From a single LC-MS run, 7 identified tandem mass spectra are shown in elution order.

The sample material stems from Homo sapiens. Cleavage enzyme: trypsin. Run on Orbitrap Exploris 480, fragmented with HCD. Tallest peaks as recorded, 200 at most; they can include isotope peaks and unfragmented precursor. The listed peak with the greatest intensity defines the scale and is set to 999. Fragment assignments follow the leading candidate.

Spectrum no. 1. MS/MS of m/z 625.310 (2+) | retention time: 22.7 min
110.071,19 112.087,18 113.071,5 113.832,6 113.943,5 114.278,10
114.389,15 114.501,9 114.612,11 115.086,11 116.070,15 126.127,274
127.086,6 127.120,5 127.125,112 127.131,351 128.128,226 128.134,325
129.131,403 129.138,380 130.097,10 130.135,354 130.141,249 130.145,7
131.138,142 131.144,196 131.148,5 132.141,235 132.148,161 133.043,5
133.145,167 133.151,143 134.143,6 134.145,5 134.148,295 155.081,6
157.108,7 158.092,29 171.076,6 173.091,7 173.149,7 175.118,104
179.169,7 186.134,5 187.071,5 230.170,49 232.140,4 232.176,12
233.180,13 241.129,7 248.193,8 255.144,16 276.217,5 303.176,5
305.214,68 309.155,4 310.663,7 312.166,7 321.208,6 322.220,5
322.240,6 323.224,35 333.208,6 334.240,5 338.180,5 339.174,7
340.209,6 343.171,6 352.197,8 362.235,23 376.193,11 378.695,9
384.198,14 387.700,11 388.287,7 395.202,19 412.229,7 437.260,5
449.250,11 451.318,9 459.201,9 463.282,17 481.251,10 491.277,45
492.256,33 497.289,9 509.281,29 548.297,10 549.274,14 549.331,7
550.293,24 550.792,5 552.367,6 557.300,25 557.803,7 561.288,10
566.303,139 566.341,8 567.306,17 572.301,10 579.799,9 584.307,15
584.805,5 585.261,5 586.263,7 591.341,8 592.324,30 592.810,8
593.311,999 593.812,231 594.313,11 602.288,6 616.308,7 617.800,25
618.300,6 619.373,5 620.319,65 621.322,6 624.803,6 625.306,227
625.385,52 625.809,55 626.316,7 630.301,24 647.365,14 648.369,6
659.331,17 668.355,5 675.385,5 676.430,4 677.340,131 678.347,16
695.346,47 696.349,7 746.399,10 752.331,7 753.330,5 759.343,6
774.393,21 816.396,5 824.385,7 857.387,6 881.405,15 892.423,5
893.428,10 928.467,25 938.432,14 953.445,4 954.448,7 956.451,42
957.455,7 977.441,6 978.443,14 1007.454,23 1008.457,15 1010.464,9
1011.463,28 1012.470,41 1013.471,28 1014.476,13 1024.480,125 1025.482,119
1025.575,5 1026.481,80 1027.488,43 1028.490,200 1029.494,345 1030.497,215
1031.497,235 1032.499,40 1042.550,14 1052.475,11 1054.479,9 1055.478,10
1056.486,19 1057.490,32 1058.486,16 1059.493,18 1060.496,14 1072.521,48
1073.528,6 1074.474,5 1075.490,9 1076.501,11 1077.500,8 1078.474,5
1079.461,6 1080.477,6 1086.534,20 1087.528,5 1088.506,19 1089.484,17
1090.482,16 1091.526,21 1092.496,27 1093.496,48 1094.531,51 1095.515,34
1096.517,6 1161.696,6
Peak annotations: 175.12 is y1, 630.30 is y6, 759.34 is y7, 362.24 is b1, 491.28 is b2, 620.32 is b3, 677.34 is b4, 774.39 is b5, 928.47 is b7, 157.11 is y1-H2O, 158.09 is y1-NH3, 412.23 is y4-CH4SO, 459.20 is y4-NH3, 509.28 is y5-CH4SO, 566.30 is y6-CH4SO, 695.35 is y7-CH4SO, 824.39 is y8-CH4SO, 659.33 is b4-H2O, 1057.49 is b8-H2O, 334.24 is a1, 463.28 is a2, 592.32 is a3, 746.40 is a5, 593.31 is precursor-CH4SO^2+, 616.31 is precursor-H2O^2+, 625.31 is precursor^2+, 112.09 is R-NH3 immonium, 305.21 is tag ion, 126.13 is tag reporter, 127.12 is tag reporter, 127.13 is tag reporter, 127.13 is tag reporter, 128.13 is tag reporter, 128.13 is tag reporter, 129.13 is tag reporter, 129.14 is tag reporter, 130.14 is tag reporter, 130.14 is tag reporter, 130.15 is tag reporter, 131.14 is tag reporter, 131.14 is tag reporter, 131.15 is tag reporter, 132.14 is tag reporter, 132.15 is tag reporter, 133.15 is tag reporter, 133.15 is tag reporter, 134.14 is tag reporter, 134.15 is tag reporter, 134.15 is tag reporter, 567.31 is y6-CH4SO iso1, 593.81 is precursor-CH4SO^2+ iso1, 594.31 is precursor-CH4SO^2+ iso2, 621.32 is b3 iso1, 625.81 is precursor^2+ iso1, 626.32 is precursor^2+ iso2, 678.35 is b4 iso1, 696.35 is y7-CH4SO iso1, 1058.49 is b8-H2O iso1, 1059.49 is b8-H2O iso2, 1060.50 is b8-H2O iso3
Sequence: (+304.21)-GEEGPPGM(+15.99)R (99%)
Protein match: Collagen alpha-1(XVI) chain (COL16A1, Q07092) | Stretches of unproven order: P6-G7

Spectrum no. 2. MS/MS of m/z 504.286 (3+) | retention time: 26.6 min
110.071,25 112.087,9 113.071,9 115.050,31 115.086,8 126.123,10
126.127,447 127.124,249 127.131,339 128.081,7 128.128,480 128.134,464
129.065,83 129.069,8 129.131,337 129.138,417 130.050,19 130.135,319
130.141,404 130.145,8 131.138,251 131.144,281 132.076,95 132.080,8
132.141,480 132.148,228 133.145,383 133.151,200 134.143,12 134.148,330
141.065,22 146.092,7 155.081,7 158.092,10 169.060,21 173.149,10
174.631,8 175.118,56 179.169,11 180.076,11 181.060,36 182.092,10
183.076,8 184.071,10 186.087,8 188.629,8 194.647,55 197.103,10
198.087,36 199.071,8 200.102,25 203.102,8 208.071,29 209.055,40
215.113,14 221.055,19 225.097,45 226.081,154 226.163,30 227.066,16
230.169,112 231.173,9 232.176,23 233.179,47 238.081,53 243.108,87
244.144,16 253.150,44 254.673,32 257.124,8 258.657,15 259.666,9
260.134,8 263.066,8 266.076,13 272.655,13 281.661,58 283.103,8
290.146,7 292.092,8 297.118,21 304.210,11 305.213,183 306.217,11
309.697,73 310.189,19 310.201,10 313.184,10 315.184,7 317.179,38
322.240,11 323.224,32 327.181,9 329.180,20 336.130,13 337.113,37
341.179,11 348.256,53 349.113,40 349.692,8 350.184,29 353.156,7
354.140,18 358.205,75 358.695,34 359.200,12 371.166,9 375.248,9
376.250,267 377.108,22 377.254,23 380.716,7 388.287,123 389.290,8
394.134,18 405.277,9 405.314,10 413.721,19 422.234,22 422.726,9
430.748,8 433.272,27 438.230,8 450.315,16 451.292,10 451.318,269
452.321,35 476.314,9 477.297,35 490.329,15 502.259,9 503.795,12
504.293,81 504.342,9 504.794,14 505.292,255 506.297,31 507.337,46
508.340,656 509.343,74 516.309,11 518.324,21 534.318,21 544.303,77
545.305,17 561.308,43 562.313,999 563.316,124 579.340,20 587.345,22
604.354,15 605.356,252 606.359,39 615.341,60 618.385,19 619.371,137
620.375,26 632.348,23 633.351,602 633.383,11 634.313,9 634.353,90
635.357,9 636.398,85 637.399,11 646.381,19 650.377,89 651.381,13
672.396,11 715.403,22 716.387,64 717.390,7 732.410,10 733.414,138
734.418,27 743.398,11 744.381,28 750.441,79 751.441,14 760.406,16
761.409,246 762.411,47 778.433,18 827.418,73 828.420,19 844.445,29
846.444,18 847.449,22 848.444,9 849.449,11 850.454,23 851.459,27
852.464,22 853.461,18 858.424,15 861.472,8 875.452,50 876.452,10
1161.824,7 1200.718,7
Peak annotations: 451.32 is y1, 226.16 is y1^2+, 508.34 is y2, 254.67 is y2^2+, 636.40 is y3, 750.44 is y4, 376.25 is b1, 562.31 is b3, 633.35 is b4, 761.41 is b5, 875.45 is b6, 490.33 is y2-H2O, 618.39 is y3-H2O, 619.37 is y3-NH3, 310.19 is y3-NH3^2+, 733.41 is y4-NH3, 861.47 is y5-NH3, 544.30 is b3-H2O, 615.34 is b4-H2O, 743.40 is b5-H2O, 744.38 is b5-NH3, 858.42 is b6-NH3, 348.26 is a1, 477.30 is a2, 534.32 is a3, 605.36 is a4, 129.07 is internal GA, 158.09 is internal QG-CO, 186.09 is internal QG, 200.10 is internal AQ, 215.11 is internal QN-CO, 243.11 is internal QN, 257.12 is internal GAQ, 371.17 is internal QNQ, 305.21 is tag ion, 126.12 is tag reporter, 126.13 is tag reporter, 127.12 is tag reporter, 127.13 is tag reporter, 128.13 is tag reporter, 128.13 is tag reporter, 129.13 is tag reporter, 129.14 is tag reporter, 130.14 is tag reporter, 130.14 is tag reporter, 130.15 is tag reporter, 131.14 is tag reporter, 131.14 is tag reporter, 132.14 is tag reporter, 132.15 is tag reporter, 133.15 is tag reporter, 133.15 is tag reporter, 134.14 is tag reporter, 134.15 is tag reporter, 306.22 is tag ion iso1, 377.25 is b1 iso1, 452.32 is y1 iso1, 509.34 is y2 iso1, 545.31 is b3-H2O iso1, 563.32 is b3 iso1, 606.36 is a4 iso1, 620.38 is y3-NH3 iso1, 634.35 is b4 iso1, 635.36 is b4 iso2, 637.40 is y3 iso1, 734.42 is y4-NH3 iso1, 751.44 is y4 iso1, 762.41 is b5 iso1, 876.45 is b6 iso1
Sequence: (+304.21)-AEGAQNQGK(+304.21) (99%)
Protein match: Ribosome-binding protein 1 (RRBP1, Q9P2E9) | Stretches of unproven order: E2-G3

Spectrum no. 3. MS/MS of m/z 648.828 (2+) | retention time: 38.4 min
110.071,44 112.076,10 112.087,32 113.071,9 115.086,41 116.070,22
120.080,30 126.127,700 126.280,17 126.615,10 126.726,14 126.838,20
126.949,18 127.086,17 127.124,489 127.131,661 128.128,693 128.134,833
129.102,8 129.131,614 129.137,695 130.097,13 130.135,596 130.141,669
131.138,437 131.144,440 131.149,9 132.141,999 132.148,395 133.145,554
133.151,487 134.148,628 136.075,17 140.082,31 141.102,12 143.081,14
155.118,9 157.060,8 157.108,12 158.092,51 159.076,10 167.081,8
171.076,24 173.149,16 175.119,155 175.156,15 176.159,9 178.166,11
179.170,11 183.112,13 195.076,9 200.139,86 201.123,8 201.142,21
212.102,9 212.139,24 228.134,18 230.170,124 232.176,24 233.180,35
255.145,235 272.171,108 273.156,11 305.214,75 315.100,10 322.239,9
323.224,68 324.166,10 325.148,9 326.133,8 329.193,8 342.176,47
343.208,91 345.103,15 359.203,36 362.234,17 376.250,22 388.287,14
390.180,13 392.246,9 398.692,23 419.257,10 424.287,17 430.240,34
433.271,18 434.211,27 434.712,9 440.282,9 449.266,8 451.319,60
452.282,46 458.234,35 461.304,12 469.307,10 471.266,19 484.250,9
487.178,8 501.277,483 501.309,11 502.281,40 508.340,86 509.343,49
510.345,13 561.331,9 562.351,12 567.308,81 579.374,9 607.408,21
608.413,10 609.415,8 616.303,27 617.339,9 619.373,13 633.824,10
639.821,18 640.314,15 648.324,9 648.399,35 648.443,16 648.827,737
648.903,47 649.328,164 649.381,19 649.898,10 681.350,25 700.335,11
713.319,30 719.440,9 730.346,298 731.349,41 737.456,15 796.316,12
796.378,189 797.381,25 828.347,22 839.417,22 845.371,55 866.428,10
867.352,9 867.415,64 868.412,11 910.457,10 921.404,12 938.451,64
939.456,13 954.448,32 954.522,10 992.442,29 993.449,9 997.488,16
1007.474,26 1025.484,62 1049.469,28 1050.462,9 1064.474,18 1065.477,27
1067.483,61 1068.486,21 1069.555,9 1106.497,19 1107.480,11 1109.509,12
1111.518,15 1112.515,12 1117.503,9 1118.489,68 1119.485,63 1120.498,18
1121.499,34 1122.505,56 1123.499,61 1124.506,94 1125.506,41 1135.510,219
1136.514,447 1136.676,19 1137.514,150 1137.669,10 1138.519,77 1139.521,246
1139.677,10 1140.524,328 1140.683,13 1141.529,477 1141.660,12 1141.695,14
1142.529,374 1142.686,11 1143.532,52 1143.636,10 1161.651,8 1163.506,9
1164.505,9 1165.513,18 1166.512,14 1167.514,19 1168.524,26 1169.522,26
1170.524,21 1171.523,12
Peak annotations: 175.12 is y1, 272.17 is y2, 359.20 is y3, 430.24 is y4, 501.28 is y5, 616.30 is y6, 730.35 is y7, 845.37 is y8, 452.28 is b1, 567.31 is b2, 681.35 is b3, 796.38 is b4, 867.42 is b5, 938.45 is b6, 1025.48 is b7, 157.11 is y1-H2O, 158.09 is y1-NH3, 255.15 is y2-NH3, 342.18 is y3-NH3, 484.25 is y5-NH3, 713.32 is y7-NH3, 828.35 is y8-NH3, 1007.47 is b7-H2O, 424.29 is a1, 839.42 is a5, 910.46 is a6, 997.49 is a7, 639.82 is precursor-H2O^2+, 640.31 is precursor-NH3^2+, 648.83 is precursor^2+, 345.10 is internal DND, 112.09 is R-NH3 immonium, 120.08 is F immonium, 305.21 is tag ion, 126.13 is tag reporter, 127.12 is tag reporter, 127.13 is tag reporter, 128.13 is tag reporter, 128.13 is tag reporter, 129.13 is tag reporter, 129.14 is tag reporter, 130.14 is tag reporter, 130.14 is tag reporter, 131.14 is tag reporter, 131.14 is tag reporter, 131.15 is tag reporter, 132.14 is tag reporter, 132.15 is tag reporter, 133.15 is tag reporter, 133.15 is tag reporter, 134.15 is tag reporter, 502.28 is y5 iso1, 649.33 is precursor^2+ iso1, 731.35 is y7 iso1, 797.38 is b4 iso1, 868.41 is b5 iso1, 939.46 is b6 iso1
Sequence: (+304.21)-FDNDAASPR (99%)
Protein match: HLA class I histocompatibility antigen, alpha chain E (HLA-E, P13747) | Stretches of unproven order: none

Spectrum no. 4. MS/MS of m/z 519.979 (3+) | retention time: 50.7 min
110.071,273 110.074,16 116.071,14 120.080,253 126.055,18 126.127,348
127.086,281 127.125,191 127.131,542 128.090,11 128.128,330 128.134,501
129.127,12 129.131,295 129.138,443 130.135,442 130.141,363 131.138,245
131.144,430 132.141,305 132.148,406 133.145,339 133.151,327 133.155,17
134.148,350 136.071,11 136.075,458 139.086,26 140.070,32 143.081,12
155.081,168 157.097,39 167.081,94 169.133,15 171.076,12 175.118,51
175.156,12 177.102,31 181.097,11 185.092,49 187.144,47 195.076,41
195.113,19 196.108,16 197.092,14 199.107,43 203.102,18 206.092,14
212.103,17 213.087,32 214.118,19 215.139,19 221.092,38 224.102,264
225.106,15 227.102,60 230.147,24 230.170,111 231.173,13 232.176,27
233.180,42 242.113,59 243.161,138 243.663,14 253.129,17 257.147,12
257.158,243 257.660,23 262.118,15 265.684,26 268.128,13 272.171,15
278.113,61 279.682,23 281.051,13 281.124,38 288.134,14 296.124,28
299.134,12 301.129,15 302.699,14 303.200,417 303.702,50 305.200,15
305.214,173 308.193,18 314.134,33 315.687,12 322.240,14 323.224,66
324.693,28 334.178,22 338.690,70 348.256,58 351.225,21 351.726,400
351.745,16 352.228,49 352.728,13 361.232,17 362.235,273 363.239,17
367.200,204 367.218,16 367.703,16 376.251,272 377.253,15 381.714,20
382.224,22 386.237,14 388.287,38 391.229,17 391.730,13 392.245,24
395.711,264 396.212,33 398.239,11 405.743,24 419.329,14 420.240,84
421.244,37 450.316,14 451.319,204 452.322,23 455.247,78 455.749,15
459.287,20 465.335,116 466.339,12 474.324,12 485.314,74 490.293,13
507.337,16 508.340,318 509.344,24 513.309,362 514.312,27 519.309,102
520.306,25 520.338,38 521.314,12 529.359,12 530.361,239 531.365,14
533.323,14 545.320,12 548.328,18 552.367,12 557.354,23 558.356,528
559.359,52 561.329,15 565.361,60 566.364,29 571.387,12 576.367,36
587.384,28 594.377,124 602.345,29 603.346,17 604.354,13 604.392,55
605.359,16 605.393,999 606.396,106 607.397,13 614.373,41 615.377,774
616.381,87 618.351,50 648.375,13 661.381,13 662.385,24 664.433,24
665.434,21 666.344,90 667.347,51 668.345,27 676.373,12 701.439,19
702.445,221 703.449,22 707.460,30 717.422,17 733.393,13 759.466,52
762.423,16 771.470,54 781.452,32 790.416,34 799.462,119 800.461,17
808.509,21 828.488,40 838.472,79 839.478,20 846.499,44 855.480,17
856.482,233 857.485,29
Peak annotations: 451.32 is y1, 508.34 is y2, 605.39 is y3, 303.20 is y3^2+, 702.45 is y4, 351.73 is y4^2+, 759.47 is y5, 846.50 is y6, 367.22 is y9^3+, 362.24 is b1, 459.29 is b2, 558.36 is b3, 615.38 is b4, 799.46 is b6, 856.48 is b7, 587.38 is y3-H2O, 828.49 is y6-H2O, 781.45 is b6-H2O, 838.47 is b7-H2O, 530.36 is a3, 771.47 is a6, 127.09 is internal GP-CO, 155.08 is internal GP, 157.10 is internal VG, 167.08 is internal PS-H2O, 185.09 is internal PS, 195.11 is internal PP, 224.10 is internal GPS-H2O, 242.11 is internal GPS, 299.13 is internal GPSG, 305.21 is tag ion, 126.13 is tag reporter, 127.13 is tag reporter, 127.13 is tag reporter, 128.13 is tag reporter, 128.13 is tag reporter, 129.13 is tag reporter, 129.13 is tag reporter, 129.14 is tag reporter, 130.14 is tag reporter, 130.14 is tag reporter, 131.14 is tag reporter, 131.14 is tag reporter, 132.14 is tag reporter, 132.15 is tag reporter, 133.15 is tag reporter, 133.15 is tag reporter, 133.16 is tag reporter, 134.15 is tag reporter, 128.09 is internal GP-CO iso1, 225.11 is internal GPS-H2O iso1, 303.70 is y3^2+ iso1, 352.23 is y4^2+ iso1, 352.73 is y4^2+ iso2, 363.24 is b1 iso1, 452.32 is y1 iso1, 509.34 is y2 iso1, 531.37 is a3 iso1, 559.36 is b3 iso1, 606.40 is y3 iso1, 607.40 is y3 iso2, 616.38 is b4 iso1, 703.45 is y4 iso1, 800.46 is b6 iso1, 839.48 is b7-H2O iso1, 857.49 is b7 iso1
Sequence: (+304.21)-GPVGPSGPPGK(+304.21) (99%)
Protein match: Collagen alpha-1(III) chain (COL3A1, P02461) | Stretches of unproven order: none

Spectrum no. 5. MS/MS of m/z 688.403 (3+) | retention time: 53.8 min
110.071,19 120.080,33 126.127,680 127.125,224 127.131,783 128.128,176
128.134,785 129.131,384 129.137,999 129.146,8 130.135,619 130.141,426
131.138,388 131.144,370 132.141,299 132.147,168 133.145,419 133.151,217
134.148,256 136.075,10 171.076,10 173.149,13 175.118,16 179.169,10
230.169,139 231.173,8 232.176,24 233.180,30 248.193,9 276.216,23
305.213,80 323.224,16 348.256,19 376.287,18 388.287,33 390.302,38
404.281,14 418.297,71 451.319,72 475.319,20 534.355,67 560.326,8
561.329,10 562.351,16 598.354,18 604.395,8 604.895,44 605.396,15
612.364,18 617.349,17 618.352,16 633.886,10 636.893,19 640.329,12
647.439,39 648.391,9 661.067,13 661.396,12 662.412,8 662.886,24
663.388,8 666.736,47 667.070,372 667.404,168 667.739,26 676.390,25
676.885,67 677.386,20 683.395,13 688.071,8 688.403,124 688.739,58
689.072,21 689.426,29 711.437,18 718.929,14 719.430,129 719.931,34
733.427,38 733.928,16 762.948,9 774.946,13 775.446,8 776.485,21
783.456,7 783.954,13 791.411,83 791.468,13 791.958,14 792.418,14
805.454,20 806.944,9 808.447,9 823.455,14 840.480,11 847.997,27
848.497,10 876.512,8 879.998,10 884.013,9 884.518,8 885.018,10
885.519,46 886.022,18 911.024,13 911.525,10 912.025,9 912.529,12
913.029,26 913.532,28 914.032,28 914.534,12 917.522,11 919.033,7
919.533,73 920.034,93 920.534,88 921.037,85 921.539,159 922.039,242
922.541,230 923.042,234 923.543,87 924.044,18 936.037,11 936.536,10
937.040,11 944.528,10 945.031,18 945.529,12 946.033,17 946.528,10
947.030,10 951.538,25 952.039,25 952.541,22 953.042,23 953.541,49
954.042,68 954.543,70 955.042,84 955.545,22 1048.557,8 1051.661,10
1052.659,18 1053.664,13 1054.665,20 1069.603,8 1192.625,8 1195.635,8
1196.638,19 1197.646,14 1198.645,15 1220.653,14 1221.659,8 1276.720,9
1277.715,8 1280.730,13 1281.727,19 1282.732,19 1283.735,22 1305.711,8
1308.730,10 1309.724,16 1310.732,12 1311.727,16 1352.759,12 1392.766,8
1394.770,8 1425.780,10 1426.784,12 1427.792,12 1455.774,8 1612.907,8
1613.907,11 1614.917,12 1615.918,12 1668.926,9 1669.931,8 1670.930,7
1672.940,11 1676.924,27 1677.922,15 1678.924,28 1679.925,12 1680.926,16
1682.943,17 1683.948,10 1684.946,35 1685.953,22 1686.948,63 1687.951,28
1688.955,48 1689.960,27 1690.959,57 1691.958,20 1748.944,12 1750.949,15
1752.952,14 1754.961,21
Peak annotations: 451.32 is y1, 598.35 is y2, 711.44 is y3, 840.48 is y4, 636.89 is y5^2+, 823.46 is y9^2+, 418.30 is b1, 475.32 is b2, 562.35 is b3, 676.39 is b4, 612.36 is b6^2+, 1352.76 is b7, 676.89 is b7^2+, 733.43 is b8^2+, 806.94 is b9^2+, 647.44 is y3-CH4SO, 776.49 is y4-CH4SO, 604.90 is y5-CH4SO^2+, 390.30 is a1, 534.36 is a3, 667.07 is precursor-CH4SO^3+, 688.40 is precursor^3+, 305.21 is tag ion, 126.13 is tag reporter, 127.13 is tag reporter, 127.13 is tag reporter, 128.13 is tag reporter, 128.13 is tag reporter, 129.13 is tag reporter, 129.14 is tag reporter, 129.15 is tag reporter, 130.14 is tag reporter, 130.14 is tag reporter, 131.14 is tag reporter, 131.14 is tag reporter, 132.14 is tag reporter, 132.15 is tag reporter, 133.15 is tag reporter, 133.15 is tag reporter, 134.15 is tag reporter, 605.40 is y5-CH4SO^2+ iso1, 667.40 is precursor-CH4SO^3+ iso1, 667.74 is precursor-CH4SO^3+ iso2, 677.39 is b7^2+ iso1, 688.74 is precursor^3+ iso1, 689.07 is precursor^3+ iso2, 733.93 is b8^2+ iso1
Sequence: (+304.21)-LGSNDK(+304.21)EIM(+15.99)K(+304.21) (99%)
Protein match: Tubulointerstitial nephritis antigen-like (TINAGL1, Q9GZM7) | Stretches of unproven order: none

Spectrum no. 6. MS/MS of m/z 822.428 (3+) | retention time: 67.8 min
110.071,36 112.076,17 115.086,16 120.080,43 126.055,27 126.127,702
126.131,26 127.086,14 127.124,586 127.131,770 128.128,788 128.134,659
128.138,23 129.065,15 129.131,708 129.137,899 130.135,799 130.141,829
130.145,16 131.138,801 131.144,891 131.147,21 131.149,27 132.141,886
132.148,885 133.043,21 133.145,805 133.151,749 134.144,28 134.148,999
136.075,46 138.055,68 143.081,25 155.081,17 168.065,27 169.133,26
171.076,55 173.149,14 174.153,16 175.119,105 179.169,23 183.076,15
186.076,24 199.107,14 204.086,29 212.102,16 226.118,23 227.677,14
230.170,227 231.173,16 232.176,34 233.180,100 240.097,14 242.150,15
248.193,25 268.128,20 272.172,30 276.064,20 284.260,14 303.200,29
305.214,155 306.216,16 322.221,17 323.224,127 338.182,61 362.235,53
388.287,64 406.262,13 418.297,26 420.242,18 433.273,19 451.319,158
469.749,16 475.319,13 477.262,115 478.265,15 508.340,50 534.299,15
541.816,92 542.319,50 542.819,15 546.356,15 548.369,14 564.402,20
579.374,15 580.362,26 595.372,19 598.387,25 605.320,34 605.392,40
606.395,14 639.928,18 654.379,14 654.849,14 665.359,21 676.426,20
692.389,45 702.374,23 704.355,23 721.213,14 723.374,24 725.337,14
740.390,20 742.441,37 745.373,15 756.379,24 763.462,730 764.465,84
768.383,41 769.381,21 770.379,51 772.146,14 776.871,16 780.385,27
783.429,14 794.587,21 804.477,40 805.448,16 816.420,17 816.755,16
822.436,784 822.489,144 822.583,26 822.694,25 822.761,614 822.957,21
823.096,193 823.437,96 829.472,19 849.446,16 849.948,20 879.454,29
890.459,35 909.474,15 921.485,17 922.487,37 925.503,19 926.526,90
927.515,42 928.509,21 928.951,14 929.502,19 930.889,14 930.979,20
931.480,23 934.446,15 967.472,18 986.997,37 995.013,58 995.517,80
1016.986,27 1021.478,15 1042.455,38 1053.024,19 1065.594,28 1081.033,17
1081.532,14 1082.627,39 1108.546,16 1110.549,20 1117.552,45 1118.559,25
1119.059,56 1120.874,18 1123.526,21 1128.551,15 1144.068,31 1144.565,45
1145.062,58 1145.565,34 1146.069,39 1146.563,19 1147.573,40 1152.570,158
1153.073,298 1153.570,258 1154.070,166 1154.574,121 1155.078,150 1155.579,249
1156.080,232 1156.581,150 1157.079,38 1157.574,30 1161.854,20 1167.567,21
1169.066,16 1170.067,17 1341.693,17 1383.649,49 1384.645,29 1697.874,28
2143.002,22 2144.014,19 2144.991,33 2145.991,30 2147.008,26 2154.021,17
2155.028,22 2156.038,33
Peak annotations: 451.32 is y1, 598.39 is y2, 742.44 is y4, 829.47 is y5, 926.53 is y6, 1082.63 is y7, 541.82 is y7^2+, 849.45 is y13^2+, 930.98 is y14^2+, 995.01 is y15^2+, 362.24 is b1, 477.26 is b2, 605.32 is b3, 768.38 is b4, 1042.46 is b7, 1383.65 is b10, 770.38 is b11^2+, 934.45 is b15^2+, 1065.59 is y7-NH3, 740.39 is a4, 816.42 is precursor-H2O^3+, 120.08 is F immonium, 133.04 is C(cam) immonium, 136.08 is Y immonium, 305.21 is tag ion, 126.13 is tag reporter, 126.13 is tag reporter, 127.12 is tag reporter, 127.13 is tag reporter, 128.13 is tag reporter, 128.13 is tag reporter, 128.14 is tag reporter, 129.13 is tag reporter, 129.14 is tag reporter, 130.14 is tag reporter, 130.14 is tag reporter, 130.15 is tag reporter, 131.14 is tag reporter, 131.14 is tag reporter, 131.15 is tag reporter, 131.15 is tag reporter, 132.14 is tag reporter, 132.15 is tag reporter, 133.15 is tag reporter, 133.15 is tag reporter, 134.14 is tag reporter, 134.15 is tag reporter, 306.22 is tag ion iso1, 478.27 is b2 iso1, 542.32 is y7^2+ iso1, 542.82 is y7^2+ iso2, 769.38 is b4 iso1, 816.76 is precursor-H2O^3+ iso1, 849.95 is y13^2+ iso1, 931.48 is y14^2+ iso1, 995.52 is y15^2+ iso1, 1384.65 is b10 iso1
Sequence: (+304.21)-GDQYC(+57.02)GGLLDRPSGSFK(+304.21) (99%)
Protein match: Procollagen C-endopeptidase enhancer 2 (PCOLCE2, Q9UKZ9) | Stretches of unproven order: C5-G7, L8-D10, G14-S15

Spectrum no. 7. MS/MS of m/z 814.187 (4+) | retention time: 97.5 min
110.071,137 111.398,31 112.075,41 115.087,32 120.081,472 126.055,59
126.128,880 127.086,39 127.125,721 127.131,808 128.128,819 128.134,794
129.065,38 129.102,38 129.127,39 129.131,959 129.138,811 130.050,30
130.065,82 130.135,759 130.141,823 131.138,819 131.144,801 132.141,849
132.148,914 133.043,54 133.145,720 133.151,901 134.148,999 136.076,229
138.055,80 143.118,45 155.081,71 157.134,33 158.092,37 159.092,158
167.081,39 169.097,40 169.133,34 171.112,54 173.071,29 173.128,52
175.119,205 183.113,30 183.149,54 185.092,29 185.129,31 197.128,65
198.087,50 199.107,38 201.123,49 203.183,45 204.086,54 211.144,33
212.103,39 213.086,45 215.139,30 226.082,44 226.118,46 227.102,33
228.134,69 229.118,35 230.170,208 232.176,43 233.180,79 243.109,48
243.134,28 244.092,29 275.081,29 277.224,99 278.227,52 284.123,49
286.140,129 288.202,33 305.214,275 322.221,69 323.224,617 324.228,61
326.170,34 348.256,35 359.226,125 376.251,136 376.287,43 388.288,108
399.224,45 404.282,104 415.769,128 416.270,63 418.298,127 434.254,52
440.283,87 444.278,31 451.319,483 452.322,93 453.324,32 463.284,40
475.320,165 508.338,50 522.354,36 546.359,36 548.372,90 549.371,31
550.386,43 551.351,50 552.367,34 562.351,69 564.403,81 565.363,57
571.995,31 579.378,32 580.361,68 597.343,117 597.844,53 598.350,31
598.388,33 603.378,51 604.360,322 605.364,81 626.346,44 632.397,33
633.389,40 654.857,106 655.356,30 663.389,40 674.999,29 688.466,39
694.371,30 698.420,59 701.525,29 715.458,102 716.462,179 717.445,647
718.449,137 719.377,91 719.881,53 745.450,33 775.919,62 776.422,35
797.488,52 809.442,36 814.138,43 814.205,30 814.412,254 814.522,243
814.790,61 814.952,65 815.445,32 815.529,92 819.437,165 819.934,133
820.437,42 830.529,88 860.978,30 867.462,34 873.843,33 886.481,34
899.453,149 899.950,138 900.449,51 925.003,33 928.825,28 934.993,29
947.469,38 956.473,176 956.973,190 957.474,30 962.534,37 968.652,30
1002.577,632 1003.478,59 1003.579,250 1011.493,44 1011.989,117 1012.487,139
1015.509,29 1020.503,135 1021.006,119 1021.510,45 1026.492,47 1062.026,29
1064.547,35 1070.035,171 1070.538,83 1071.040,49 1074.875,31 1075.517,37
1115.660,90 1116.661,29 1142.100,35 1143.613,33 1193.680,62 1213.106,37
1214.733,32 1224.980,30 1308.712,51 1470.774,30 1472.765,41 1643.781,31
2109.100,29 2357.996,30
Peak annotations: 175.12 is y1, 1193.68 is y7, 597.34 is y7^2+, 1308.71 is y8, 654.86 is y8^2+, 719.38 is y9^2+, 775.92 is y10^2+, 819.44 is y11^2+, 899.45 is y12^2+, 956.47 is y13^2+, 1020.50 is y14^2+, 1070.04 is y15^2+, 376.25 is b1, 475.32 is b2, 604.36 is b3, 717.45 is b4, 830.53 is b5, 1002.58 is b7, 1115.66 is b8, 1214.73 is b9, 158.09 is y1-NH3, 718.45 is y3-H2O, 947.47 is y13-H2O^2+, 1011.49 is y14-H2O^2+, 1011.99 is y14-NH3^2+, 348.26 is a1, 286.14 is internal LGD, 399.22 is internal LLGD, 133.04 is C(cam) immonium, 305.21 is tag ion, 126.13 is tag reporter, 127.13 is tag reporter, 127.13 is tag reporter, 128.13 is tag reporter, 128.13 is tag reporter, 129.13 is tag reporter, 129.13 is tag reporter, 129.14 is tag reporter, 130.14 is tag reporter, 130.14 is tag reporter, 131.14 is tag reporter, 131.14 is tag reporter, 132.14 is tag reporter, 132.15 is tag reporter, 133.15 is tag reporter, 133.15 is tag reporter, 134.15 is tag reporter, 597.84 is y7^2+ iso1, 598.35 is y7^2+ iso2, 605.36 is b3 iso1, 655.36 is y8^2+ iso1, 719.88 is y9^2+ iso1, 776.42 is y10^2+ iso1, 819.93 is y11^2+ iso1, 820.44 is y11^2+ iso2, 899.95 is y12^2+ iso1, 900.45 is y12^2+ iso2, 956.97 is y13^2+ iso1, 957.47 is y13^2+ iso2, 1003.58 is b7 iso1, 1012.49 is y14-NH3^2+ iso1, 1021.01 is y14^2+ iso1, 1021.51 is y14^2+ iso2, 1070.54 is y15^2+ iso1, 1071.04 is y15^2+ iso2, 1116.66 is b8 iso1
Sequence: (+304.21)-AVELLGDIVQNC(+57.02)SLEDSQIEK(+304.21)ER (99%)
Protein match: Cytochrome b-c1 complex subunit 1, mitochondrial (UQCRC1, P31930) | Stretches of unproven order: G6-D7, S17-E22